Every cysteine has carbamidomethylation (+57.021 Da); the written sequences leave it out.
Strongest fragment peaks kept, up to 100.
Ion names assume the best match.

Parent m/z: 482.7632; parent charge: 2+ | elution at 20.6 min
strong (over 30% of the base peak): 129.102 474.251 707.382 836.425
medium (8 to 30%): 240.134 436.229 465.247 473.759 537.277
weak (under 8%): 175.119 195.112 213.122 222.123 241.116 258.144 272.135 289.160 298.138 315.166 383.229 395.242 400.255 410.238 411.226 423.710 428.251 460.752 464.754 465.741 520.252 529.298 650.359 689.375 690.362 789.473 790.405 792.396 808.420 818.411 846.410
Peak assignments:
175.119 y1 +R
289.160 y2 +N
436.229 y3 +F
537.277 y4 +T
650.359 y5 +L
707.382 y6 +G
836.425 y7 +E
258.144 b2 +KE
315.166 b3 +G
428.251 b4 +L
529.298 b5 +T
790.405 b7 +FN
272.135 y2-NH3
520.252 y4-NH3
689.375 y6-H2O
690.362 y6-NH3
818.411 y7-H2O
240.134 b2-H2O
241.116 b2-NH3
298.138 b3-NH3
410.238 b4-H2O
411.226 b4-NH3
400.255 a4
473.759 precursor-H2O 2+
474.251 precursor-NH3 2+
Possible peptides:
1. KEGLTFNR - high
Modified residues: none | Theoretical neutral mass: 963.5138 Da | Error: -2.0 ppm | Measured neutral mass: 963.512 Da

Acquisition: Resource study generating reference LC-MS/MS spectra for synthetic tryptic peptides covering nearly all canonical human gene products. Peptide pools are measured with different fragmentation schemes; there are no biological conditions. Experimental condition: run type: standard. Fragment ions were generated by HCD. Material: synthetic peptides.